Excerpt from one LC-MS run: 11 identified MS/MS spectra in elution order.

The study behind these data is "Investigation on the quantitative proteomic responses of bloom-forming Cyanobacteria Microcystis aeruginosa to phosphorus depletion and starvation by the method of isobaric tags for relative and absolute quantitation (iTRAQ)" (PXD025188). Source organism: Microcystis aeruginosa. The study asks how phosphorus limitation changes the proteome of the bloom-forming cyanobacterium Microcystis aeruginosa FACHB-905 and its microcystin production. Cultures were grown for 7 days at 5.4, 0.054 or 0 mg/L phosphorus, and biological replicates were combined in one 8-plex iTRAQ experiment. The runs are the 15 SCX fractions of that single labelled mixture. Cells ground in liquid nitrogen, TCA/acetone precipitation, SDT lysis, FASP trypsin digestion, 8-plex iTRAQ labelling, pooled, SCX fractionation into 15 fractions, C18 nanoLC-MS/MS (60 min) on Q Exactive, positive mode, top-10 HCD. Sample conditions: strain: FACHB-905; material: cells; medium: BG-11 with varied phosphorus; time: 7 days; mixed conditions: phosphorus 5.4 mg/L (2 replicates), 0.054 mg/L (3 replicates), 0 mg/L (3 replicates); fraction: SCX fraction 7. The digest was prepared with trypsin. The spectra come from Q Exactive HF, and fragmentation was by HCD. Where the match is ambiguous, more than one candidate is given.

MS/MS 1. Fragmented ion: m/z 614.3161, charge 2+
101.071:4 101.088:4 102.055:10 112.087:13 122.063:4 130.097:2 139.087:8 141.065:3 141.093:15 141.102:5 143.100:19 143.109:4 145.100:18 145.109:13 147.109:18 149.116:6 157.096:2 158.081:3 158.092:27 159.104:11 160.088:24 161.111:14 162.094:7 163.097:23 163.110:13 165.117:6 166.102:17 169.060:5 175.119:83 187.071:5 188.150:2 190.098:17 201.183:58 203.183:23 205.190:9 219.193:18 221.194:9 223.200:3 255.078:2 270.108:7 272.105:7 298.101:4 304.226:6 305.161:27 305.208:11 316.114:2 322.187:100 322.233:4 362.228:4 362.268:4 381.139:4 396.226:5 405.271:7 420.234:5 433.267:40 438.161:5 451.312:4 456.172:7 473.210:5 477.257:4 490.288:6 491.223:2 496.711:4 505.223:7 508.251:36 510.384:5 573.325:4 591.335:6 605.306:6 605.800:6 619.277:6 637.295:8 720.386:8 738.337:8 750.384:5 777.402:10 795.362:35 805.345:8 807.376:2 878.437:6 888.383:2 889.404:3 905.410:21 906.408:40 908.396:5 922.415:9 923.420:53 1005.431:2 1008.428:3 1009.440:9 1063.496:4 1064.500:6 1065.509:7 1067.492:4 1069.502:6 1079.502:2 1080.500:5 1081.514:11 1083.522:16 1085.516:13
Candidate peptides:
1. (+304.21)-QGTEGEFR - confident
Assigned peaks:
175.119	y1+ +R
322.187	y2+ +F
508.251	y4+ +GE
637.295	y5+ +E
738.337	y6+ +T
795.362	y7+ +G
433.267	b1+ +(+304.21)-Q
490.288	b2+ +G
591.335	b3+ +T
720.386	b4+ +E
777.402	b5+ +G
158.092	y1-NH3+
305.161	y2-NH3+
491.223	y4-NH3+
619.277	y5-H2O+
573.325	b3-H2O+
889.404	b6-NH3+
405.271	a1+
605.306	precursor-H2O++
605.800	precursor-NH3++
298.101	int(EGE-H2O)
316.114	int(EGE)
101.071	imm. Q
102.055	imm. E
112.087	imm. R-NH3

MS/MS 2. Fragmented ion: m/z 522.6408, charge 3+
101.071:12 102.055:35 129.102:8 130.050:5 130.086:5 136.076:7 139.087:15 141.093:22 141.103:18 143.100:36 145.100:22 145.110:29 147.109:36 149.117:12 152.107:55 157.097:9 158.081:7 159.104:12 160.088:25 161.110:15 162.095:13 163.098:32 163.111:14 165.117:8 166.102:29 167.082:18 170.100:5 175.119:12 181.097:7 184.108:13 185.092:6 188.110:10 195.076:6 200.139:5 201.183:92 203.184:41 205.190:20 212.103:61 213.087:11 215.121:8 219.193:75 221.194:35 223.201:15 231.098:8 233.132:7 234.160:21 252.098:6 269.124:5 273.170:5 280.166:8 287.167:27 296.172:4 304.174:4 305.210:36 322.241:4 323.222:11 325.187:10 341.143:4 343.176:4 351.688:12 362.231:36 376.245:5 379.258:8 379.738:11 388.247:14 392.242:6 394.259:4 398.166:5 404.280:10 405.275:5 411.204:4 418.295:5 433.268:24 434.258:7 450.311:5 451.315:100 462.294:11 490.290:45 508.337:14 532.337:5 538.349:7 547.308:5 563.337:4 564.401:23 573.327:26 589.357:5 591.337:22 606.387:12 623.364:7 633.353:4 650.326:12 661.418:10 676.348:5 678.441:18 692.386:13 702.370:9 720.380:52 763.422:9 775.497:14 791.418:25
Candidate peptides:
1. (+304.21)-GQTEAPNLK(+304.21) - confident
Assigned peaks:
451.315	y1+ +K(+304.21)
564.401	y2+ +L
678.441	y3+ +N
775.497	y4+ +P
388.247	y4++
362.231	b1+ +(+304.21)-G
490.290	b2+ +Q
591.337	b3+ +T
720.380	b4+ +E
791.418	b5+ +A
661.418	y3-NH3+
379.738	y4-NH3++
573.327	b3-H2O+
702.370	b4-H2O+
462.294	a2+
563.337	a3+
692.386	a4+
763.422	a5+
325.187	int(PNL)
101.071	imm. Q
102.055	imm. E
305.210	intact tag

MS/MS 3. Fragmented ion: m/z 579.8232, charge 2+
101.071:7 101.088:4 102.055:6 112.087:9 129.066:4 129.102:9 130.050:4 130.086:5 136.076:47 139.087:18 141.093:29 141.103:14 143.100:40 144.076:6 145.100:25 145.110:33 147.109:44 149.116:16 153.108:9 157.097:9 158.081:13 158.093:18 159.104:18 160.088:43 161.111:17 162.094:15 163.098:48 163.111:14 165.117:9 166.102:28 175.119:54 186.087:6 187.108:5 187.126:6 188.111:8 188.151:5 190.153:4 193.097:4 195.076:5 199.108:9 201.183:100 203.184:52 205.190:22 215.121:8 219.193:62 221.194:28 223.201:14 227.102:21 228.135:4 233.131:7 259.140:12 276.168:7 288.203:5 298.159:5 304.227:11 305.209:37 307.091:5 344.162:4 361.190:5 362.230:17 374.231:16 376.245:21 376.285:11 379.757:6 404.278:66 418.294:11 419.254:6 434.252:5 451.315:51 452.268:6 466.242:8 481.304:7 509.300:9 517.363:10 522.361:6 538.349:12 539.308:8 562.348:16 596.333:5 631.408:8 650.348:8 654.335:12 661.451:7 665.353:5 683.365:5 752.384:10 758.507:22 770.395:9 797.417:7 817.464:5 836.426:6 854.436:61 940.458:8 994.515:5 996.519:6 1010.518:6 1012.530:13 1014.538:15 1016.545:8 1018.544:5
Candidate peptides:
1. (+304.21)-GFSSSLTR - probable
Assigned peaks:
175.119	y1+ +R
276.168	y2+ +T
650.348	y6+
797.417	y7+ +F
362.230	b1+ +(+304.21)-G
509.300	b2+ +F
596.333	b3+ +S
683.365	b4+ +S
770.395	b5+ +S
158.093	y1-NH3+
259.140	y2-NH3+
665.353	b4-H2O+
752.384	b5-H2O+
481.304	a2+
112.087	imm. R-NH3

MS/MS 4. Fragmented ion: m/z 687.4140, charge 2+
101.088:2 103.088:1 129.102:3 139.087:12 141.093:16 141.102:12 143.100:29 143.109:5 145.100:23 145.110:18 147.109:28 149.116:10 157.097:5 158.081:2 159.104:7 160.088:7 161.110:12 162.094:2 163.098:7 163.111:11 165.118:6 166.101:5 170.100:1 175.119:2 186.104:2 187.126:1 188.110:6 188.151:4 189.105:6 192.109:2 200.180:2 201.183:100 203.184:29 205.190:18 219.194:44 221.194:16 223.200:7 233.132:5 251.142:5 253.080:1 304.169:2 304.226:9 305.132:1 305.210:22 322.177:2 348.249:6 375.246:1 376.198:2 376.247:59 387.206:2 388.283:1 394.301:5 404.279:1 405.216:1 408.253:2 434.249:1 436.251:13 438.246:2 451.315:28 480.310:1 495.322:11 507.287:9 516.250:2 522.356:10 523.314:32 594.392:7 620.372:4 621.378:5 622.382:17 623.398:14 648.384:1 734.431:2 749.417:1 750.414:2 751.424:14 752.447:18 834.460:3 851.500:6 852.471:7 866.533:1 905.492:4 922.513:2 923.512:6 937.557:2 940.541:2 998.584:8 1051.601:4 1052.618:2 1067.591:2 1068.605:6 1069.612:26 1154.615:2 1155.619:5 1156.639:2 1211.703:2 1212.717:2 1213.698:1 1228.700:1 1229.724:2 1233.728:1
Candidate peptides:
1. (+304.21)-AFVETAK(+304.21) - confident
Assigned peaks:
451.315	y1+ +K(+304.21)
522.356	y2+ +A
623.398	y3+ +T
752.447	y4+ +E
851.500	y5+ +V
998.584	y6+ +F
376.247	b1+ +(+304.21)-A
523.314	b2+ +F
622.382	b3+ +V
751.424	b4+ +E
852.471	b5+ +T
923.512	b6+ +A
734.431	y4-H2O+
834.460	b5-H2O+
905.492	b6-H2O+
348.249	a1+
495.322	a2+
594.392	a3+
305.210	intact tag

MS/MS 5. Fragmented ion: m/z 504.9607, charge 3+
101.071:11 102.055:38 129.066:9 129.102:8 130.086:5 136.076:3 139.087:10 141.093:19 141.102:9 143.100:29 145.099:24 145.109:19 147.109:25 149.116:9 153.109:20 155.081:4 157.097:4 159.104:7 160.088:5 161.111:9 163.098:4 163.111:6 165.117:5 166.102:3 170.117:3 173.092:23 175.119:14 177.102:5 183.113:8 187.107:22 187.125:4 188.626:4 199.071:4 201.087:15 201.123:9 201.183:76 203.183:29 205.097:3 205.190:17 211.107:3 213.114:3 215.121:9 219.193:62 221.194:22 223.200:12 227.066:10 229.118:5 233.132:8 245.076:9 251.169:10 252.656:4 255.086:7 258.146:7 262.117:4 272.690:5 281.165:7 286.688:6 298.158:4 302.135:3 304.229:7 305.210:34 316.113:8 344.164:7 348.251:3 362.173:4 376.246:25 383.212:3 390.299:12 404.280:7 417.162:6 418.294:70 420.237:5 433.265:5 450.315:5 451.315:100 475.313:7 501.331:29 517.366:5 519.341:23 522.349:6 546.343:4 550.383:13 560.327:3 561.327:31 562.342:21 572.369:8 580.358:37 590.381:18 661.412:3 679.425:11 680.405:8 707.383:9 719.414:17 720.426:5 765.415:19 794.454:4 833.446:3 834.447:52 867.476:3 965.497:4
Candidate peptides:
1. (+304.21)-ITAEDVEK(+304.21) - confident
Assigned peaks:
451.315	y1+ +K(+304.21)
580.358	y2+ +E
679.425	y3+ +V
794.454	y4+ +D
418.294	b1+ +(+304.21)-I
519.341	b2+ +T
590.381	b3+ +A
719.414	b4+ +E
834.447	b5+ +D
562.342	y2-H2O+
661.412	y3-H2O+
501.331	b2-H2O+
572.369	b3-H2O+
390.299	a1+
302.135	int(TAE)
316.113	int(AED)
417.162	int(TAED)
102.055	imm. E
305.210	intact tag

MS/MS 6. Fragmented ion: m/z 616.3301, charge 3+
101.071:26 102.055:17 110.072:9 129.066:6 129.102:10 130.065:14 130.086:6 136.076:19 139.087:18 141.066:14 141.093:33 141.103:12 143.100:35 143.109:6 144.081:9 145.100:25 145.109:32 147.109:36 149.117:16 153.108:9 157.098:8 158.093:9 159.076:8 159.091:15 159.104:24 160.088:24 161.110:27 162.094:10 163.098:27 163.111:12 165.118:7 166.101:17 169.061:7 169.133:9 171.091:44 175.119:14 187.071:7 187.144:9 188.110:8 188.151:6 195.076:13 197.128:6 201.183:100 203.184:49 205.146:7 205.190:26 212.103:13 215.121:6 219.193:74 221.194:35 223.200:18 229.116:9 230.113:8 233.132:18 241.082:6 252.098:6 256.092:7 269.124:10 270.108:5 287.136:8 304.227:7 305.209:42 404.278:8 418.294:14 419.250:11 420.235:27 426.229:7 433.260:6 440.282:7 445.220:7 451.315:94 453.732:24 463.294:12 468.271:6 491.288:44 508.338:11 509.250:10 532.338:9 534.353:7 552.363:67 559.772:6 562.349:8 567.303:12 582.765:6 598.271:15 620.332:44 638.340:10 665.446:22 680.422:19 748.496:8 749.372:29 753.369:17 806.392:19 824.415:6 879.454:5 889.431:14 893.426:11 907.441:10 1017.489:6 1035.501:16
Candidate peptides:
1. (+304.21)-WEEGTQM(+15.99)LTK(+304.21) - confident
Assigned peaks:
451.315	y1+ +K(+304.21)
552.363	y2+ +T
665.446	y3+ +L
491.288	b1+ +(+304.21)-W
620.332	b2+ +E
749.372	b3+ +E
806.392	b4+ +G
907.441	b5+ +T
1035.501	b6+ +Q
534.353	y2-H2O+
889.431	b5-H2O+
1017.489	b6-H2O+
463.294	a1+
269.124	int(GTQ-H2O)
287.136	int(GTQ)
101.071	imm. Q
102.055	imm. E
159.091	imm. W
305.209	intact tag

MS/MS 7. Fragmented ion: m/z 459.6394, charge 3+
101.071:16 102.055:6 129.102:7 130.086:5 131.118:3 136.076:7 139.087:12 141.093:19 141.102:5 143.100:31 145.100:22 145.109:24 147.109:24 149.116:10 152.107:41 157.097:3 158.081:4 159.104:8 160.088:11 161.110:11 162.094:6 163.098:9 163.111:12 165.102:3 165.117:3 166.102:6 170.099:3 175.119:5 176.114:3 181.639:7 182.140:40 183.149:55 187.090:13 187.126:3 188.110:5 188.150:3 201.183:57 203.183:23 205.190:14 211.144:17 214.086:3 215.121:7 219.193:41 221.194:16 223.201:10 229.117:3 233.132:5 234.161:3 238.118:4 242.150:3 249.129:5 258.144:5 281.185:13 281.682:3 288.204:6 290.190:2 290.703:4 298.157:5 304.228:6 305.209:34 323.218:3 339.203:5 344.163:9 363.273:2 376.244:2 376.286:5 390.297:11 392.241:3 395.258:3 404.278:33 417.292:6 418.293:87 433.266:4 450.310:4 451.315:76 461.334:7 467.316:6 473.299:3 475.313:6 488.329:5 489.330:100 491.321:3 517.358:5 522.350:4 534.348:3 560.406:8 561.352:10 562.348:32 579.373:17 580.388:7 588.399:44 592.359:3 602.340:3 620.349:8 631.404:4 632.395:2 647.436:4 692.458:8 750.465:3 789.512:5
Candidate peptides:
1. (+304.21)-LAVPLQK(+304.21) - confident
Assigned peaks:
451.315	y1+ +K(+304.21)
579.373	y2+ +Q
290.190	y2++
692.458	y3+ +L
789.512	y4+ +P
395.258	y4++
418.293	b1+ +(+304.21)-L
489.330	b2+ +A
588.399	b3+ +V
562.348	y2-NH3+
390.297	a1+
461.334	a2+
560.406	a3+
339.203	int(PLQ)
101.071	imm. Q
305.209	intact tag

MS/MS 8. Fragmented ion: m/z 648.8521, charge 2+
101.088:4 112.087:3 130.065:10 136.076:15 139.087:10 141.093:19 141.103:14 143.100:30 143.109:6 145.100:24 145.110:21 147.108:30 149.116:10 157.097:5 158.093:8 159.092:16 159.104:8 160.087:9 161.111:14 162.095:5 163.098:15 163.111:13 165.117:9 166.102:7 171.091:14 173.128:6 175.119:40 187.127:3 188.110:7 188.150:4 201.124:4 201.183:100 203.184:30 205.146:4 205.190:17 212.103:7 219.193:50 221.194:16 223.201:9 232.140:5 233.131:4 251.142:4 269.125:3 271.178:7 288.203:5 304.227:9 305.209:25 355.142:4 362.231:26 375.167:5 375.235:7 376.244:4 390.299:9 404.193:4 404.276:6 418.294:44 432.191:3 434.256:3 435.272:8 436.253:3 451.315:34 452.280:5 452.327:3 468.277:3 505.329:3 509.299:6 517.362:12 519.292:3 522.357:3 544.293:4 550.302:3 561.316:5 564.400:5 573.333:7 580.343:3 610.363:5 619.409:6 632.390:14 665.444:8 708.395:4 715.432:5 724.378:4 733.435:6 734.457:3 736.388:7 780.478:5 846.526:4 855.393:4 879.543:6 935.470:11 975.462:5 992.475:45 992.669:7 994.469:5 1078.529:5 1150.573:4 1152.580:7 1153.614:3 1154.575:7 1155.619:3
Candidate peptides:
1. (+304.21)-GPNYWSIR - confident
Assigned peaks:
175.119	y1+ +R
288.203	y2+ +I
375.235	y3+ +S
561.316	y4+ +W
724.378	y5+ +Y
935.470	y7+ +PN
362.231	b1+ +(+304.21)-G
573.333	b3+ +PN
736.388	b4+ +Y
158.093	y1-NH3+
271.178	y2-NH3+
544.293	y4-NH3+
992.475	b6-NH3+
708.395	a4+
112.087	imm. R-NH3
136.076	imm. Y
159.092	imm. W

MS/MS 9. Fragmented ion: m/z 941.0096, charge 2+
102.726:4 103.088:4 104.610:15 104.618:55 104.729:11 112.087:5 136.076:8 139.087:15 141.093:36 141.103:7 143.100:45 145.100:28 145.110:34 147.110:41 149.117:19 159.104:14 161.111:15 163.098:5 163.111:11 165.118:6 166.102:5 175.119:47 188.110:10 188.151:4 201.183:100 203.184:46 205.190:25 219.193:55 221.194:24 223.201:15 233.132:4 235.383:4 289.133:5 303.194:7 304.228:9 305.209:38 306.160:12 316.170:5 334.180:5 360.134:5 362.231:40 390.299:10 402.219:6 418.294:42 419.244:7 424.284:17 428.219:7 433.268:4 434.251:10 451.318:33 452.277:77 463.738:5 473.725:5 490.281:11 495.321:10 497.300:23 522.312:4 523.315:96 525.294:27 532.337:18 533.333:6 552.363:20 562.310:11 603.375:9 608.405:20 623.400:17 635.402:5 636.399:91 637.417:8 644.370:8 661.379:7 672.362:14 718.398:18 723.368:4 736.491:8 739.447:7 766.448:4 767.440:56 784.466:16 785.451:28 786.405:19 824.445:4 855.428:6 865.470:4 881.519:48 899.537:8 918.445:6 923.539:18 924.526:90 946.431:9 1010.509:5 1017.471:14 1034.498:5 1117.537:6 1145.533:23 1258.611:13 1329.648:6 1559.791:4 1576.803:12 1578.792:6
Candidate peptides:
1. (+304.21)-GYFNC(+57.02)AQLATK(+304.21) - probable
Assigned peaks:
451.318	y1+ +K(+304.21)
552.363	y2+ +T
623.400	y3+ +A
362.231	b1+ +(+304.21)-G
525.294	b2+ +Y
672.362	b3+ +F
786.405	b4+ +N
946.431	b5+ +C(+57.02)
1017.471	b6+ +A
1145.533	b7+ +Q
1258.611	b8+ +L
1329.648	b9+ +A
497.300	a2+
644.370	a3+
918.445	a5+
1117.537	a7+
136.076	imm. Y
305.209	intact tag

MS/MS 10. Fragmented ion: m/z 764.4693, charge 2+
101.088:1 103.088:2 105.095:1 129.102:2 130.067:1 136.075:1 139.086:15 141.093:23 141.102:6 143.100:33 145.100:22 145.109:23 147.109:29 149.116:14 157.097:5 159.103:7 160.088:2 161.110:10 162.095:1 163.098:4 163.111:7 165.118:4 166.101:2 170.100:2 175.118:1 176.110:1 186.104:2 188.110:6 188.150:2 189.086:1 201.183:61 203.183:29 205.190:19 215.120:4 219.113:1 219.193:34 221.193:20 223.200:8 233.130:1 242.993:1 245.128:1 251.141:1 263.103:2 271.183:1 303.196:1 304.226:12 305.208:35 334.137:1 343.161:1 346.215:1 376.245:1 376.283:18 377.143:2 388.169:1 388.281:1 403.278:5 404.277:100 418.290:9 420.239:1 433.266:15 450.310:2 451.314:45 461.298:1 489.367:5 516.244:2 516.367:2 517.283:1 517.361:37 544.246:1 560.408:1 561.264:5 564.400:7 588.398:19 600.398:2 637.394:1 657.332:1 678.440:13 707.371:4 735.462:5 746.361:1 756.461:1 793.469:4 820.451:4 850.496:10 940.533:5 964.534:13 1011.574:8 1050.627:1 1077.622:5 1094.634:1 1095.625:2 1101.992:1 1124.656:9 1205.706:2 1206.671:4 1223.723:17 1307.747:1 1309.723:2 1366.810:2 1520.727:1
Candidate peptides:
1. (+304.21)-VIAFDNIK(+304.21) - confident
Assigned peaks:
451.314	y1+ +K(+304.21)
564.400	y2+ +I
678.440	y3+ +N
793.469	y4+ +D
940.533	y5+ +F
1011.574	y6+ +A
1124.656	y7+ +I
404.277	b1+ +(+304.21)-V
517.361	b2+ +I
588.398	b3+ +A
735.462	b4+ +F
850.496	b5+ +D
964.534	b6+ +N
1077.622	b7+ +I
376.283	a1+
489.367	a2+
560.408	a3+
334.137	int(AFD)
343.161	int(DNI)
377.143	int(FDN)
305.208	intact tag

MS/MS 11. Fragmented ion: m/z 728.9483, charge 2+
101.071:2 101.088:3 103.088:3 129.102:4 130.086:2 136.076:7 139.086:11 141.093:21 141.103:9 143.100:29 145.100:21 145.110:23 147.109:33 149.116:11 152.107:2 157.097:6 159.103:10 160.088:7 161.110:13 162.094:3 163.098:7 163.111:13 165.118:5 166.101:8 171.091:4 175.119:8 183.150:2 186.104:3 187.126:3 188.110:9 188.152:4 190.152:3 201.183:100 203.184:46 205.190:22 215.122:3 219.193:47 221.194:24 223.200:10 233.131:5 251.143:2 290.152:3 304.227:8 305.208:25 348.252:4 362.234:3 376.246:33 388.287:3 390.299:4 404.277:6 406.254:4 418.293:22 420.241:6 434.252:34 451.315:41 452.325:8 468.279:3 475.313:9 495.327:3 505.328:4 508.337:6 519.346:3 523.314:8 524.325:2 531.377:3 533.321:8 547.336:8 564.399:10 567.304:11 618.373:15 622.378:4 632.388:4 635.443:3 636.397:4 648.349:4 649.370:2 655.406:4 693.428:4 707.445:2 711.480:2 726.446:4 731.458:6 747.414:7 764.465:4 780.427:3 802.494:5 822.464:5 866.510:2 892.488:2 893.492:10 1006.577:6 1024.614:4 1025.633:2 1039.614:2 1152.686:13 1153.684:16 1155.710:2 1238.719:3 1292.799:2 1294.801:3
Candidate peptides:
1. (+304.21)-ELAIAFGK(+304.21) - probable
Assigned peaks:
451.315	y1+ +K(+304.21)
508.337	y2+ +G
655.406	y3+ +F
726.446	y4+ +A
434.252	b1+ +(+304.21)-E
547.336	b2+ +L
618.373	b3+ +A
731.458	b4+ +I
802.494	b5+ +A
1006.577	b7+ +FG
406.254	a1+
519.346	a2+